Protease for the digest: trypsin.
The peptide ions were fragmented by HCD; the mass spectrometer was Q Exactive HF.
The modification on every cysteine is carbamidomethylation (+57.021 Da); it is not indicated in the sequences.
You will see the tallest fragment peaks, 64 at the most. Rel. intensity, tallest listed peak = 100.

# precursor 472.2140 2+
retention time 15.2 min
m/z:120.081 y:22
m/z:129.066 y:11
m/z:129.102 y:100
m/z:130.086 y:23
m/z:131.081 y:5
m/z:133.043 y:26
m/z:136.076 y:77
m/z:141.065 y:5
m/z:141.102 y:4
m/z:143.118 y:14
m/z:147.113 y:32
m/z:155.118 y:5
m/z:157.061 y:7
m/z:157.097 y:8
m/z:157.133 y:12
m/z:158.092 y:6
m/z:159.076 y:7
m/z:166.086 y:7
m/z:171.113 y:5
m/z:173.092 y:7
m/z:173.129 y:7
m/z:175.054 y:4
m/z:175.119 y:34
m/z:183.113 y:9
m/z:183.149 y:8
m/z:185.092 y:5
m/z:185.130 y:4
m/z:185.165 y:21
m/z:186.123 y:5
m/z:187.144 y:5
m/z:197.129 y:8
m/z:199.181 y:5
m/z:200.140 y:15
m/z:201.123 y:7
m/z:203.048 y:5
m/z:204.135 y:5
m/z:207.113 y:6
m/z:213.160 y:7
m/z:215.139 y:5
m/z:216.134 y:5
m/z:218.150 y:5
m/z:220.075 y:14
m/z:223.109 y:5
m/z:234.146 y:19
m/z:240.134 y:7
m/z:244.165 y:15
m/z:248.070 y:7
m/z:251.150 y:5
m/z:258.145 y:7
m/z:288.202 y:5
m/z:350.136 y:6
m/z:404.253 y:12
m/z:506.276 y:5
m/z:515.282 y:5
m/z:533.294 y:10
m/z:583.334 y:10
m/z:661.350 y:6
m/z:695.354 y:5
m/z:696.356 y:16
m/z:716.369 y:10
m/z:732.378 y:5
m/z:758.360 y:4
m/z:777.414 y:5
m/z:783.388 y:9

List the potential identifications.
1. CSYEGLSK - very strong

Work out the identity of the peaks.
y1-H2O at 129.102 | y1-NH3 at 130.086 | a1 at 133.043 | immonium Y at 136.076 | y1 at 147.113 | y2-H2O at 216.134 | a2 at 220.075 | y2 at 234.146 | b2 at 248.070 | y5-H2O++ at 258.145 | int. YEG at 350.136 | y4 at 404.253 | y5-H2O at 515.282 | y5 at 533.294 | y6 at 696.356 | y7 at 783.388